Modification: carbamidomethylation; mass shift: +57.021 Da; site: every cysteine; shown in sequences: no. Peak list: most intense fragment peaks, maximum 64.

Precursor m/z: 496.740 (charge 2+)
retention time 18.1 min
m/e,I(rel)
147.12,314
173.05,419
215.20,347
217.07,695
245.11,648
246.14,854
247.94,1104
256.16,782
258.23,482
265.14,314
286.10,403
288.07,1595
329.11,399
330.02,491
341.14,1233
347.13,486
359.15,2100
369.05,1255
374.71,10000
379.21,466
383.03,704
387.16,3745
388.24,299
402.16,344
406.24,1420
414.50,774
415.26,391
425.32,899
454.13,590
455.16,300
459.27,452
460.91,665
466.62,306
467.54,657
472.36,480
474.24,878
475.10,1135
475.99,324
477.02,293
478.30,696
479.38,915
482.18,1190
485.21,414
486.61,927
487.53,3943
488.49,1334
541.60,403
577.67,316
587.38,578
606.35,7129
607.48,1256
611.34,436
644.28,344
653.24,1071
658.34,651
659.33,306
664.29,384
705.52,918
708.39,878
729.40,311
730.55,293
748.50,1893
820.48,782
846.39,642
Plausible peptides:
  GDDVLSCVK - 0.99
Mods: only the fixed ones
Molecular formula: C40H69N11O16S
Monoisotopic mass: 991.4644 Da
Bonds covered: 6 of 8
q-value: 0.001
Protein: Uncharacterized protein (Tb05.30F7.370, Q57VF6)
Location: 115-123
Organism: Trypanosoma brucei
Precursor neutral mass: 991.465 Da
Residues the ladder does not order: G1-D2, L5-S6
Assignments: y5 = 606.35, precursor-H2O++ = 487.53, b4 = 387.16, a4 = 359.15, b3 = 288.07, y3 = 406.24, y5 isotope = 607.48, b5-H2O = 482.18, y6 = 705.52, y2 = 246.14, y7 = 820.48, b8 = 846.39, b6 = 587.38, b2 = 173.05, y1 = 147.12, b7-H2O = 729.40

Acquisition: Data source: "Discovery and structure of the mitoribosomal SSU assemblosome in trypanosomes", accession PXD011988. The sample was taken from Trypanosoma brucei brucei TREU927. Conditions of this sample: strain: TREU927; material: affinity-purified mitoribosomal small subunit assembly intermediate. Digested with trypsin. Tandem mass spectra were obtained on LTQ Orbitrap Elite. Low-resolution MS/MS; allow 0.5 m/z on fragment masses.